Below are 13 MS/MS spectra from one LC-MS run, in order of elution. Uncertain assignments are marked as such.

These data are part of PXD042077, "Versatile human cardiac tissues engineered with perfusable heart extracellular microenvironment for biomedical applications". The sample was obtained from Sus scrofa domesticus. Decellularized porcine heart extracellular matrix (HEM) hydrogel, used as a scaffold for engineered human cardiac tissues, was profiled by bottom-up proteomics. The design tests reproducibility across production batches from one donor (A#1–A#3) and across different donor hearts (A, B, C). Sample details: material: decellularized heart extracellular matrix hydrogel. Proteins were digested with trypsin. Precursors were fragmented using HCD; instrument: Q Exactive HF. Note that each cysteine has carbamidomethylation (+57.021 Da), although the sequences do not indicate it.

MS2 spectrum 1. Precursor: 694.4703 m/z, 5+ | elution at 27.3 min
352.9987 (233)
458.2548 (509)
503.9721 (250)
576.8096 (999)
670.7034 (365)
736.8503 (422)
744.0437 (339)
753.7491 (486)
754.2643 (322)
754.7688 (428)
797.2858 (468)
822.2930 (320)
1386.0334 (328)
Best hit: SRCECEHNTCGDSCDQCCPGFHQKPWR
Estimated confidence: 0.60
Measured neutral mass: 3467.315 Da
Annotated peaks:
m/z 458.2548: y3 +PWR
m/z 576.8096: y9(2+)
m/z 736.8503: y11(2+) +CC
m/z 822.2930: b6
m/z 797.2858: b13(2+)

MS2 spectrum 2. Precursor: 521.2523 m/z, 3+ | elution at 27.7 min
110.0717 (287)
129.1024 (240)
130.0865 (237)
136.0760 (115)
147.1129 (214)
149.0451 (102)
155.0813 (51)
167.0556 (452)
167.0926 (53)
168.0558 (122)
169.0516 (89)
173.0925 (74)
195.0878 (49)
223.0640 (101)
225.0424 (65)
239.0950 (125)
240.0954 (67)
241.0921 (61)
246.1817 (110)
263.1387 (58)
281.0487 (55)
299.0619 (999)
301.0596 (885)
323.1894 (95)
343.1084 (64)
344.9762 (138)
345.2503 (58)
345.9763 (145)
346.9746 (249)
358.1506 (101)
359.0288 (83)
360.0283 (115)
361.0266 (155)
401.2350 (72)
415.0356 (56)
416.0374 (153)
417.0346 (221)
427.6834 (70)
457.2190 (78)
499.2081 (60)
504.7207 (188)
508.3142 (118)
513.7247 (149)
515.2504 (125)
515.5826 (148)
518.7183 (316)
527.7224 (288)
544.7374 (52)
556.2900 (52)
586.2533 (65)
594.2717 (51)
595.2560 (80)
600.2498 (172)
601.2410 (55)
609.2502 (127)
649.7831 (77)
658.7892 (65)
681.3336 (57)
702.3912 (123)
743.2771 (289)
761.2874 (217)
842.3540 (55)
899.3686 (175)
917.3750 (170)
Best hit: EACREDVGHYVVK
Estimated confidence: 0.99
PTMs: only the fixed ones | Formula: C66H104N20O22S | Precursor error: -0.3 ppm | Bond coverage: 8 of 12 | Measured neutral mass: 1560.735 Da
Annotated peaks:
m/z 147.1129: y1 +K
m/z 246.1817: y2 +V
m/z 345.2503: y3 +V
m/z 508.3142: y4 +Y
m/z 323.1894: y5(2+) +H
m/z 702.3912: y6 +G
m/z 401.2350: y7(2+) +V
m/z 681.3336: y11(2+)
m/z 761.2874: b6
m/z 917.3750: b8 +VG
m/z 527.7224: b9(2+) +H
m/z 609.2502: b10(2+) +Y
m/z 658.7892: b11(2+) +V
m/z 129.1024: y1-H2O
m/z 130.0865: y1-NH3
m/z 343.1084: b3-H2O
m/z 499.2081: b4-H2O
m/z 743.2771: b6-H2O
m/z 842.3540: b7-H2O
m/z 899.3686: b8-H2O
m/z 518.7183: b9-H2O(2+)
m/z 600.2498: b10-H2O(2+)
m/z 649.7831: b11-H2O(2+)
m/z 173.0925: a2
m/z 515.2504: p-H2O(3+)
m/z 515.5826: p-NH3(3+)
m/z 167.0926: internal GH-CO
m/z 195.0878: internal GH
m/z 263.1387: internal YV
m/z 358.1506: internal GHY
m/z 457.2190: internal VGHY
m/z 110.0717: H immonium
m/z 136.0760: Y immonium

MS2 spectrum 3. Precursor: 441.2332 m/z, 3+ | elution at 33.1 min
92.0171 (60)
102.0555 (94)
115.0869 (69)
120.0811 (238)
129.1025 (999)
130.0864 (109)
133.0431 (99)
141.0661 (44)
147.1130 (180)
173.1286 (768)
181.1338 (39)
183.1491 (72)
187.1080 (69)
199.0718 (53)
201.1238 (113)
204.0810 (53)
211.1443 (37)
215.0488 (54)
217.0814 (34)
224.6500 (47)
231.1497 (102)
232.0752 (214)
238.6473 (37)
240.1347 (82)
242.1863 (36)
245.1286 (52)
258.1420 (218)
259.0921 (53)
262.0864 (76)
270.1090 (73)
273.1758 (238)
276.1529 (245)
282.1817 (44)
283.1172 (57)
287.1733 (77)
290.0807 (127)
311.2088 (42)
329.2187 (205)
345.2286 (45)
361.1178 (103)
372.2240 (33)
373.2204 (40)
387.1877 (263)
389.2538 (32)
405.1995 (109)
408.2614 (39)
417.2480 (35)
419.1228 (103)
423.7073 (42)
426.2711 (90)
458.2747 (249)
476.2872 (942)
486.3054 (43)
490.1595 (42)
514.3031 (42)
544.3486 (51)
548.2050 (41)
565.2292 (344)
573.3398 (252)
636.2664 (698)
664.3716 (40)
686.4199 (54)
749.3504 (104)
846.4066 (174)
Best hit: SLKFPLACEEK
Estimated confidence: 0.99
PTMs: only the fixed ones | Formula: C59H96N14O18S | Precursor error: +2.3 ppm | Bond coverage: 9 of 10 | Measured neutral mass: 1320.678 Da
Annotated peaks:
m/z 147.1130: y1 +K
m/z 276.1529: y2 +E
m/z 405.1995: y3 +E
m/z 565.2292: y4 +C
m/z 283.1172: y4(2+)
m/z 636.2664: y5 +A
m/z 749.3504: y6 +L
m/z 846.4066: y7 +P
m/z 423.7073: y7(2+)
m/z 201.1238: b2 +SL
m/z 329.2187: b3 +K
m/z 476.2872: b4 +F
m/z 238.6473: b4(2+)
m/z 573.3398: b5 +P
m/z 287.1733: b5(2+)
m/z 686.4199: b6 +L
m/z 129.1025: y1-H2O
m/z 130.0864: y1-NH3
m/z 258.1420: y2-H2O
m/z 387.1877: y3-H2O
m/z 548.2050: y4-NH3
m/z 311.2088: b3-H2O
m/z 458.2747: b4-H2O
m/z 173.1286: a2
m/z 183.1491: internal PL-CO
m/z 204.0810: internal AC-CO
m/z 211.1443: internal PL
m/z 232.0752: internal AC
m/z 242.1863: internal LK
m/z 245.1286: internal FP
m/z 259.0921: internal EE
m/z 262.0864: internal CE-CO
m/z 282.1817: internal PLA
m/z 290.0807: internal CE
m/z 361.1178: internal ACE
m/z 389.2538: internal LKF
m/z 419.1228: internal CEE
m/z 486.3054: internal LKFP
m/z 490.1595: internal ACEE
m/z 102.0555: E immonium
m/z 120.0811: F immonium
m/z 133.0431: C(cam) immonium

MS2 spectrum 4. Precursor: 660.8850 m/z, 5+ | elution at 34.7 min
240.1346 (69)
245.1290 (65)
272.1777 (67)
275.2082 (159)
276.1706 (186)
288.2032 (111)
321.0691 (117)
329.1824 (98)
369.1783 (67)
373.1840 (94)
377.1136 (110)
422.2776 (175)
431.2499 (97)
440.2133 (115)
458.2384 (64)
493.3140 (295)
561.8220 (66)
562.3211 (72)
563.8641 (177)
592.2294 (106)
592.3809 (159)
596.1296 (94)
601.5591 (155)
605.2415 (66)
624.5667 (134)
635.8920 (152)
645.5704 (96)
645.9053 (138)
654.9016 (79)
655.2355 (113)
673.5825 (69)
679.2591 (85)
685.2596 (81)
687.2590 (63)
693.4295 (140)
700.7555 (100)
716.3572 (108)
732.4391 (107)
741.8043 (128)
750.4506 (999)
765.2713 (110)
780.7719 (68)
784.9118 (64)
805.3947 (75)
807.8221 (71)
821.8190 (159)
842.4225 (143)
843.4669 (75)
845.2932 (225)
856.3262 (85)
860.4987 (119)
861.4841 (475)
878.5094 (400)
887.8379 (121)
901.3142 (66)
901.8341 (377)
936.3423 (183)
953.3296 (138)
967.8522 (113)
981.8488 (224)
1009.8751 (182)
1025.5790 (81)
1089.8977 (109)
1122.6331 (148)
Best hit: SECCCDGGRGWGPHCEICPFQGTVAFKK
Estimated confidence: 0.90
PTMs: only the fixed ones | Formula: C138H206N42O43S5 | Precursor error: +1.8 ppm | Bond coverage: 12 of 27 | Measured neutral mass: 3299.389 Da
Annotated peaks:
m/z 275.2082: y2 +KK
m/z 422.2776: y3 +F
m/z 493.3140: y4 +A
m/z 592.3809: y5 +V
m/z 693.4295: y6 +T
m/z 750.4506: y7 +G
m/z 878.5094: y8 +Q
m/z 1025.5790: y9 +F
m/z 1122.6331: y10 +P
m/z 561.8220: y10(2+)
m/z 377.1136: b3 +SEC
m/z 953.3296: b16(2+)
m/z 635.8920: b16(3+)
m/z 1009.8751: b17(2+) +I
m/z 673.5825: b17(3+)
m/z 1089.8977: b18(2+) +C
m/z 732.4391: y7-H2O
m/z 860.4987: y8-H2O
m/z 861.4841: y8-NH3
m/z 431.2499: y8-NH3(2+)
m/z 245.1290: internal PF
m/z 276.1706: internal FK
m/z 321.0691: internal CC
m/z 329.1824: internal GTVA
m/z 596.1296: internal CCCD
m/z 562.3211: y10(2+)+i

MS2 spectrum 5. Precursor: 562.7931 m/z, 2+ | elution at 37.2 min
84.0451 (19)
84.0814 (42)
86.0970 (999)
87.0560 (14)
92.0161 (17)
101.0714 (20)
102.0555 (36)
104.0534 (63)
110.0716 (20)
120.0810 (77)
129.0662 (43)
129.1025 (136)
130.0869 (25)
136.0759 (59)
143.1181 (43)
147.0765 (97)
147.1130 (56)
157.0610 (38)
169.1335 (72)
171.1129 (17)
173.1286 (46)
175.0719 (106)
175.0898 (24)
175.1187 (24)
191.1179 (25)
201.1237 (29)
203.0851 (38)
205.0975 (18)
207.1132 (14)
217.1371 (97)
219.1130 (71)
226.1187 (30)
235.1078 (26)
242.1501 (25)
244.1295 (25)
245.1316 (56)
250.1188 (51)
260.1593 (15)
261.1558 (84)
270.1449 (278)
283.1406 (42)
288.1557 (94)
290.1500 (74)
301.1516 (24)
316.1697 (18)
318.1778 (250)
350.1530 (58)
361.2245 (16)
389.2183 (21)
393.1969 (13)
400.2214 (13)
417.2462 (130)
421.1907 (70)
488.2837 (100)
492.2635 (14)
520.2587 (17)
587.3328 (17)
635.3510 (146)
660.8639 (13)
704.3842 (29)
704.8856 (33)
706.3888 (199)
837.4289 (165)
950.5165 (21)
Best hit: SSIMAFAVGNK
Estimated confidence: 0.99
PTMs: none | Formula: C49H81N13O15S | Precursor error: +1.8 ppm | Bond coverage: 9 of 10 | Measured neutral mass: 1123.572 Da
Annotated peaks:
m/z 147.1130: y1 +K
m/z 261.1558: y2 +N
m/z 318.1778: y3 +G
m/z 417.2462: y4 +V
m/z 488.2837: y5 +A
m/z 635.3510: y6 +F
m/z 706.3888: y7 +A
m/z 837.4289: y8 +M
m/z 950.5165: y9 +I
m/z 175.0719: b2 +SS
m/z 288.1557: b3 +I
m/z 129.1025: y1-H2O
m/z 130.0869: y1-NH3
m/z 244.1295: y2-NH3
m/z 301.1516: y3-NH3
m/z 400.2214: y4-NH3
m/z 157.0610: b2-H2O
m/z 270.1449: b3-H2O
m/z 147.0765: a2
m/z 260.1593: a3
m/z 143.1181: internal AV-CO
m/z 171.1129: internal AV
m/z 173.1286: internal SI-CO
m/z 175.0898: internal MA-CO
m/z 191.1179: internal AF-CO
m/z 201.1237: internal SI
m/z 203.0851: internal MA
m/z 217.1371: internal IM-CO
m/z 219.1130: internal AF
m/z 245.1316: internal IM
m/z 290.1500: internal AFA
m/z 316.1697: internal IMA
m/z 350.1530: internal MAF
m/z 389.2183: internal AFAV
m/z 421.1907: internal MAFA
m/z 84.0814: K-NH3 immonium
m/z 86.0970: L/I immonium
m/z 87.0560: N immonium
m/z 104.0534: M immonium
m/z 120.0810: F immonium

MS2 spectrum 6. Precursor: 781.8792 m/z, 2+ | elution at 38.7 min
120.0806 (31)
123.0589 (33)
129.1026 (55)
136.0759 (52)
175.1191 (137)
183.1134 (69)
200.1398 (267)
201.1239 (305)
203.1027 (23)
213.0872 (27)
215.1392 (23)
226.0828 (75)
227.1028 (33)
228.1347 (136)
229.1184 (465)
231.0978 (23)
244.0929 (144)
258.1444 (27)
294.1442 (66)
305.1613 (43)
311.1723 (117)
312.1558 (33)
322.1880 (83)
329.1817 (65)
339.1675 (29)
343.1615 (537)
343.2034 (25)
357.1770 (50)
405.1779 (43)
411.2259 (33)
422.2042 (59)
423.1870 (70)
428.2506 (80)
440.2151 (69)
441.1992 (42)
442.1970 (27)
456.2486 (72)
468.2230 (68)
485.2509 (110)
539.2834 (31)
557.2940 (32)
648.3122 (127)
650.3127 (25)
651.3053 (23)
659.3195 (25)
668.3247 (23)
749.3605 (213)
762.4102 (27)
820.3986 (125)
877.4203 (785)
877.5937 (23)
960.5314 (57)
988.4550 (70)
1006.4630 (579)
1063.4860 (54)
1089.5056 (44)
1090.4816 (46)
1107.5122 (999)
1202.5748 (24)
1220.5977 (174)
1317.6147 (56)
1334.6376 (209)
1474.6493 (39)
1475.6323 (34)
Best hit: VENLTEGATYYFR
Estimated confidence: 0.99
PTMs: none | Formula: C71H103N17O23 | Precursor error: +1.6 ppm | Bond coverage: 11 of 12 | Measured neutral mass: 1561.744 Da
Annotated peaks:
m/z 175.1191: y1 +R
m/z 322.1880: y2 +F
m/z 485.2509: y3 +Y
m/z 648.3122: y4 +Y
m/z 749.3605: y5 +T
m/z 820.3986: y6 +A
m/z 877.4203: y7 +G
m/z 1006.4630: y8 +E
m/z 1107.5122: y9 +T
m/z 1220.5977: y10 +L
m/z 1334.6376: y11 +N
m/z 229.1184: b2 +VE
m/z 343.1615: b3 +N
m/z 456.2486: b4 +L
m/z 557.2940: b5 +T
m/z 305.1613: y2-NH3
m/z 468.2230: y3-NH3
m/z 988.4550: y8-H2O
m/z 1089.5056: y9-H2O
m/z 1090.4816: y9-NH3
m/z 1202.5748: y10-H2O
m/z 1317.6147: y11-NH3
m/z 539.2834: b5-H2O
m/z 668.3247: b6-H2O
m/z 201.1239: a2
m/z 428.2506: a4
m/z 200.1398: internal NL-CO
m/z 203.1027: internal TE-CO
m/z 213.0872: internal TE-H2O
m/z 215.1392: internal LT
m/z 226.0828: internal EN-H2O
m/z 228.1347: internal NL
m/z 231.0978: internal TE
m/z 244.0929: internal EN
m/z 311.1723: internal NLT-H2O
m/z 329.1817: internal NLT
m/z 339.1675: internal ENL-H2O
m/z 357.1770: internal ENL
m/z 120.0806: F immonium
m/z 136.0759: Y immonium

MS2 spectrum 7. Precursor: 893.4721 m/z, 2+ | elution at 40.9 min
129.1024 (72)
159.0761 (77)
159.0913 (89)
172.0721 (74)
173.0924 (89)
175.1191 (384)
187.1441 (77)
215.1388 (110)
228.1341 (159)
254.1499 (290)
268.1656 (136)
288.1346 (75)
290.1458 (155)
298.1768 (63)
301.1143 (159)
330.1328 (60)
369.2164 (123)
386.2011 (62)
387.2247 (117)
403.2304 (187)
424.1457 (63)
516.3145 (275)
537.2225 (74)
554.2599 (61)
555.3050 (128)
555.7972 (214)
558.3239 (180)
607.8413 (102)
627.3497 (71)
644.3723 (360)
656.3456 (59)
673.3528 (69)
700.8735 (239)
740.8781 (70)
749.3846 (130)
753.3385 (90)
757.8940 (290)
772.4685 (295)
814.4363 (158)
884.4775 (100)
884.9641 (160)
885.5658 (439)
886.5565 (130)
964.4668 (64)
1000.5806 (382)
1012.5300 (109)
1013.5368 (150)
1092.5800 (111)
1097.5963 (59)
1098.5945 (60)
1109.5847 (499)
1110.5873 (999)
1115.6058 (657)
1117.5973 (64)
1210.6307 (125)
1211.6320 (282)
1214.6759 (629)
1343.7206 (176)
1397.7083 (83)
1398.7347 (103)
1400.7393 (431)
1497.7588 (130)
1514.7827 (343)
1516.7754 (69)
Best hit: GTINGEVDDLKQLLDR
Estimated confidence: 0.99
PTMs: none | Formula: C75H128N22O28 | Precursor error: +1.6 ppm | Bond coverage: 13 of 15 | Taxon: Sus scrofa | Measured neutral mass: 1784.930 Da
Annotated peaks:
m/z 175.1191: y1 +R
m/z 290.1458: y2 +D
m/z 403.2304: y3 +L
m/z 516.3145: y4 +L
m/z 644.3723: y5 +Q
m/z 772.4685: y6 +K
m/z 1000.5806: y8 +DL
m/z 1115.6058: y9 +D
m/z 1214.6759: y10 +V
m/z 607.8413: y10(2+)
m/z 1343.7206: y11 +E
m/z 1400.7393: y12 +G
m/z 700.8735: y12(2+)
m/z 1514.7827: y13 +N
m/z 757.8940: y13(2+)
m/z 814.4363: y14(2+) +I
m/z 159.0761: b2 +GT
m/z 386.2011: b4 +IN
m/z 627.3497: y5-NH3
m/z 1097.5963: y9-H2O
m/z 1497.7588: y13-NH3
m/z 749.3846: y13-NH3(2+)
m/z 254.1499: b3-H2O
m/z 554.2599: b6-H2O
m/z 884.9641: p-NH3(2+)
m/z 172.0721: internal NG
m/z 187.1441: internal TI-CO
m/z 215.1388: internal TI
m/z 228.1341: internal IN
m/z 301.1143: internal NGE
m/z 330.1328: internal VDD
m/z 1098.5945: y9-H2O+i
Probable co-eluting peptide: ATLTWTPPLEDGGSPIK [z=2] - b2 173.0924, b4 387.2247, y6 558.3239, y7 673.3528, y10 1012.5300, y11 1109.5847, b10 1110.5873, y12 1210.6307

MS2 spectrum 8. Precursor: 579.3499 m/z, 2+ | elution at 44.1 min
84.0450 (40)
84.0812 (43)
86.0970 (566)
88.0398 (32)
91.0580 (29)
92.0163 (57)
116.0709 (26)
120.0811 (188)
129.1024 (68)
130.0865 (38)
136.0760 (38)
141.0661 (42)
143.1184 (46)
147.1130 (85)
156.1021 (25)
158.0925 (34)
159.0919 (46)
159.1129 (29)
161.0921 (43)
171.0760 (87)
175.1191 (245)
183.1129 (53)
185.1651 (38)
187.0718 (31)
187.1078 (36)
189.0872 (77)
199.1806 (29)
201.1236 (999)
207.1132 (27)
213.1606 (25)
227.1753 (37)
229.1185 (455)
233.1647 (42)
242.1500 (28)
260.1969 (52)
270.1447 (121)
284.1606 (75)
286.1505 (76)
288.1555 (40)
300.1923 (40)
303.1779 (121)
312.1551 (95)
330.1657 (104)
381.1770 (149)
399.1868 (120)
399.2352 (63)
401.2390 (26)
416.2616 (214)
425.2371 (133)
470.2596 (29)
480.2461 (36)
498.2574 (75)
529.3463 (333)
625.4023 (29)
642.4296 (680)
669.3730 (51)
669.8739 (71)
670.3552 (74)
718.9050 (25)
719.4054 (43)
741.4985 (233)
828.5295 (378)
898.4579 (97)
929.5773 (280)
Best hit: DLTSVLILQR
Estimated confidence: 0.99
PTMs: none | Formula: C51H92N14O16 | Precursor error: +3.2 ppm | Bond coverage: 8 of 9 | Measured neutral mass: 1156.685 Da
Annotated peaks:
m/z 175.1191: y1 +R
m/z 303.1779: y2 +Q
m/z 416.2616: y3 +L
m/z 529.3463: y4 +I
m/z 642.4296: y5 +L
m/z 741.4985: y6 +V
m/z 828.5295: y7 +S
m/z 929.5773: y8 +T
m/z 229.1185: b2 +DL
m/z 330.1657: b3 +T
m/z 158.0925: y1-NH3
m/z 286.1505: y2-NH3
m/z 399.2352: y3-NH3
m/z 625.4023: y5-NH3
m/z 312.1551: b3-H2O
m/z 399.1868: b4-H2O
m/z 498.2574: b5-H2O
m/z 88.0398: a1
m/z 201.1236: a2
m/z 159.1129: internal SV-CO
m/z 161.0921: internal TS-CO
m/z 171.0760: internal TS-H2O
m/z 185.1651: internal VL-CO
m/z 187.1078: internal SV
m/z 189.0872: internal TS
m/z 199.1806: internal LI-CO
m/z 213.1606: internal VL
m/z 227.1753: internal LI
m/z 242.1500: internal LQ
m/z 270.1447: internal TSV-H2O
m/z 288.1555: internal TSV
m/z 300.1923: internal SVL
m/z 401.2390: internal LTSV
m/z 84.0450: Q-NH3 immonium
m/z 86.0970: L/I immonium

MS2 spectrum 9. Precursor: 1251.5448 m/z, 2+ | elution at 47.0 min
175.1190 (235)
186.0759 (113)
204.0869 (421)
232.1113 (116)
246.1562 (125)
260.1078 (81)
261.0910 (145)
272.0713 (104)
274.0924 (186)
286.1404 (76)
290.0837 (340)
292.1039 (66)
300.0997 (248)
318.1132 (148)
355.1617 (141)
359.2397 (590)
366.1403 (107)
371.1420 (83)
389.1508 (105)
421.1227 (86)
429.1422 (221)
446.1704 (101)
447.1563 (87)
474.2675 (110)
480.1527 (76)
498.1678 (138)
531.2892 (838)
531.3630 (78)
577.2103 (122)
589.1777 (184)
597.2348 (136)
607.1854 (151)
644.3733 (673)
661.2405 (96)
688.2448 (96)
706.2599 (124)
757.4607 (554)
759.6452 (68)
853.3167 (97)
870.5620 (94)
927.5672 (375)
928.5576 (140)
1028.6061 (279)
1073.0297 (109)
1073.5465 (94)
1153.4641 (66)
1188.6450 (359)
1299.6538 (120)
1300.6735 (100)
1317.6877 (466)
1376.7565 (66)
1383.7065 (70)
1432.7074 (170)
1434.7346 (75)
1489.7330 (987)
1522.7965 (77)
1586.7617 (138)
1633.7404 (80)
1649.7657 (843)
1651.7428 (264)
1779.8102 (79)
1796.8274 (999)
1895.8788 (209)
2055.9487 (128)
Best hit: EGMECVFCGDECTGLLLGDLAR
Estimated confidence: 0.99
PTMs: only the fixed ones | Formula: C102H164N28O37S4 | Precursor error: +2.2 ppm | Bond coverage: 18 of 21 | Measured neutral mass: 2501.075 Da
Annotated peaks:
m/z 175.1190: y1 +R
m/z 246.1562: y2 +A
m/z 359.2397: y3 +L
m/z 474.2675: y4 +D
m/z 531.2892: y5 +G
m/z 644.3733: y6 +L
m/z 757.4607: y7 +L
m/z 927.5672: y9 +GL
m/z 1028.6061: y10 +T
m/z 1188.6450: y11 +C
m/z 1317.6877: y12 +E
m/z 1432.7074: y13 +D
m/z 1489.7330: y14 +G
m/z 1649.7657: y15 +C
m/z 1796.8274: y16 +F
m/z 1895.8788: y17 +V
m/z 2055.9487: y18 +C
m/z 318.1132: b3 +EGM
m/z 447.1563: b4 +E
m/z 607.1854: b5 +C
m/z 706.2599: b6 +V
m/z 853.3167: b7 +F
m/z 1299.6538: y12-H2O
m/z 1300.6735: y12-NH3
m/z 1779.8102: y16-NH3
m/z 300.0997: b3-H2O
m/z 429.1422: b4-H2O
m/z 589.1777: b5-H2O
m/z 688.2448: b6-H2O
m/z 232.1113: internal CV-CO
m/z 260.1078: internal CV
m/z 261.0910: internal ME
m/z 286.1404: internal LGD
m/z 371.1420: internal ECV-H2O
m/z 389.1508: internal ECV
m/z 421.1227: internal MEC
m/z 480.1527: internal FCGD

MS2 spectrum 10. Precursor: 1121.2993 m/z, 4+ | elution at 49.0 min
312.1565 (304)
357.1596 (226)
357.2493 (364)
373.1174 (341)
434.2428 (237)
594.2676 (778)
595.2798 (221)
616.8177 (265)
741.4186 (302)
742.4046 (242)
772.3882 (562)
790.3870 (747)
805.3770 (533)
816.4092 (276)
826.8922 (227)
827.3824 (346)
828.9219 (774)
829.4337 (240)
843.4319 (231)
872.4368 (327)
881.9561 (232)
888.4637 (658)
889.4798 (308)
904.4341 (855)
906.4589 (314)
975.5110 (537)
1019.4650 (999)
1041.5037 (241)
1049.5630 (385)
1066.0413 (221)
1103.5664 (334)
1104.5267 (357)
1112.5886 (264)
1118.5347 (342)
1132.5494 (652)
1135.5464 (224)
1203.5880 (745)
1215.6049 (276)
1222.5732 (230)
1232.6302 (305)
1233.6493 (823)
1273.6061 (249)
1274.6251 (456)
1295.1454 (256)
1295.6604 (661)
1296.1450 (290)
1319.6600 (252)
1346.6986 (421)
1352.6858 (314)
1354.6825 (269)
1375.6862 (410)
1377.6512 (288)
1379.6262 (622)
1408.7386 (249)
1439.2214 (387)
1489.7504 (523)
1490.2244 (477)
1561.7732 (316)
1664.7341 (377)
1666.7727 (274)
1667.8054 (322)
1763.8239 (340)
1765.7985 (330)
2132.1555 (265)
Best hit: VTEKPSVFSQELTDVTVTEGEDLTLVCETAALDNPVCWTK
Estimated confidence: 0.90
PTMs: only the fixed ones | Formula: C194H309N47O70S2 | Precursor error: +3.9 ppm | Bond coverage: 17 of 39 | Measured neutral mass: 4481.168 Da
Annotated peaks:
m/z 434.2428: y3 +WTK
m/z 594.2676: y4 +C
m/z 790.3870: y6 +PV
m/z 904.4341: y7 +N
m/z 1019.4650: y8 +D
m/z 1132.5494: y9 +L
m/z 1203.5880: y10 +A
m/z 1274.6251: y11 +A
m/z 1375.6862: y12 +T
m/z 1664.7341: y14 +CE
m/z 1763.8239: y15 +V
m/z 741.4186: b7
m/z 975.5110: b9 +FS
m/z 1103.5664: b10 +Q
m/z 1232.6302: b11 +E
m/z 616.8177: b11(2+)
m/z 1561.7732: b14 +LTD
m/z 1489.7504: b27(2+)
m/z 772.3882: y6-H2O
m/z 312.1565: b3-H2O
m/z 1215.6049: b11-NH3
m/z 872.4368: b16-H2O(2+)
m/z 1066.0413: b20-NH3(2+)
m/z 1295.1454: b24-NH3(2+)
m/z 357.1596: internal PVC

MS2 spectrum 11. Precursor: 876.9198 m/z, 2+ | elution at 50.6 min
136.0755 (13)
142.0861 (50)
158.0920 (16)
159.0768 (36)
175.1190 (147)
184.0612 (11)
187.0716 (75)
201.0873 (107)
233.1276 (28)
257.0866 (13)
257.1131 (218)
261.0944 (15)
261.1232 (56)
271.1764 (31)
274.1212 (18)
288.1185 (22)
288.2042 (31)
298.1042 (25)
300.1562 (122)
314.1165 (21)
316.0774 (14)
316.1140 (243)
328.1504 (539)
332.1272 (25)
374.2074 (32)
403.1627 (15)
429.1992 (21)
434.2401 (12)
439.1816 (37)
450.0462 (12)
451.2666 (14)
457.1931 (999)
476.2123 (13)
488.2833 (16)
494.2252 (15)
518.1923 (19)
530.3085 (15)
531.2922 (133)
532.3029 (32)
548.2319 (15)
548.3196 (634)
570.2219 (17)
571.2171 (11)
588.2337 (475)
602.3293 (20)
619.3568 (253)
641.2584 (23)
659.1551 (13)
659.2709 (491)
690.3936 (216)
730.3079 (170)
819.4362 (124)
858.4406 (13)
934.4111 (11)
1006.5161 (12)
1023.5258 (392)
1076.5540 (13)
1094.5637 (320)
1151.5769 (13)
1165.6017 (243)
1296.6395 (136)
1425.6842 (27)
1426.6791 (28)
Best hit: (+42.01)-VDAEMAAFGEAAPYLR
Estimated confidence: 0.99
PTMs: acetylation on the N-terminus | Formula: C78H117N19O25S | Precursor error: +3.5 ppm | Bond coverage: 14 of 15 | Measured neutral mass: 1751.825 Da
Annotated peaks:
m/z 175.1190: y1 +R
m/z 288.2042: y2 +L
m/z 451.2666: y3 +Y
m/z 548.3196: y4 +P
m/z 619.3568: y5 +A
m/z 690.3936: y6 +A
m/z 819.4362: y7 +E
m/z 1023.5258: y9 +FG
m/z 1094.5637: y10 +A
m/z 1165.6017: y11 +A
m/z 1296.6395: y12 +M
m/z 1425.6842: y13 +E
m/z 142.0861: b1 +(+42.01)-V
m/z 257.1131: b2 +D
m/z 328.1504: b3 +A
m/z 457.1931: b4 +E
m/z 588.2337: b5 +M
m/z 659.2709: b6 +A
m/z 730.3079: b7 +A
m/z 158.0920: y1-NH3
m/z 271.1764: y2-NH3
m/z 434.2401: y3-NH3
m/z 530.3085: y4-H2O
m/z 531.2922: y4-NH3
m/z 602.3293: y5-NH3
m/z 858.4406: y8-H2O
m/z 1076.5540: y10-H2O
m/z 439.1816: b4-H2O
m/z 570.2219: b5-H2O
m/z 641.2584: b6-H2O
m/z 300.1562: a3
m/z 429.1992: a4
m/z 159.0768: internal DA-CO
m/z 187.0716: internal DA
m/z 201.0873: internal AE
m/z 233.1276: internal PY-CO
m/z 261.1232: internal PY
m/z 274.1212: internal MAA
m/z 298.1042: internal DAE-H2O
m/z 314.1165: internal AEM-H2O
m/z 316.1140: internal DAE
m/z 332.1272: internal AEM
m/z 374.2074: internal PYL
m/z 403.1627: internal AEMA
m/z 136.0755: Y immonium
m/z 1426.6791: y13+i

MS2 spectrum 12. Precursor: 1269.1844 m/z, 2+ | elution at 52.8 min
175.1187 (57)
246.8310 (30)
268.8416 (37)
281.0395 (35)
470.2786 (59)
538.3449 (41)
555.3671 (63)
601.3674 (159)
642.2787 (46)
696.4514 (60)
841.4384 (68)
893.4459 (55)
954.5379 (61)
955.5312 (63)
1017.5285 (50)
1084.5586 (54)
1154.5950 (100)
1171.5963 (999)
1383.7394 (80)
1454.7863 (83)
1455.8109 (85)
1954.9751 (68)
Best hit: GLLWLLEEEALVPGATEDALLER
Estimated confidence: 0.90
PTMs: none | Formula: C115H185N27O37 | Precursor error: +4.6 ppm | Bond coverage: 10 of 22 | Measured neutral mass: 2536.354 Da
Annotated peaks:
m/z 175.1187: y1 +R
m/z 601.3674: y5
m/z 1017.5285: y9
m/z 1171.5963: y11 +PG
m/z 1383.7394: y13 +LV
m/z 1454.7863: y14 +A
m/z 1954.9751: y18
m/z 470.2786: b4
m/z 696.4514: b6 +LL
m/z 954.5379: b8 +EE
m/z 1154.5950: b10 +EA

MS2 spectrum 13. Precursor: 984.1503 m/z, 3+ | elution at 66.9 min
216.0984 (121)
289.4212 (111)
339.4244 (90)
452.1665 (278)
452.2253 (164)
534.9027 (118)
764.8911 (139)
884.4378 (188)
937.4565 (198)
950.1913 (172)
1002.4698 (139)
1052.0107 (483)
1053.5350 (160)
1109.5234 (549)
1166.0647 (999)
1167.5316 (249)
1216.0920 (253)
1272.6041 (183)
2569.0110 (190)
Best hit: ASFTNVIDTQFEVTGLVEDNRYEFR
Estimated confidence: 0.90
PTMs: none | Formula: C131H196N34O44 | Precursor error: +4.9 ppm | Bond coverage: 5 of 24 | Measured neutral mass: 2949.429 Da
Annotated peaks:
m/z 884.4378: y6
m/z 937.4565: y15(2+)
m/z 1052.0107: y17(2+) +TQ
m/z 1109.5234: y18(2+) +D
m/z 1166.0647: y19(2+) +I
m/z 216.0984: internal TN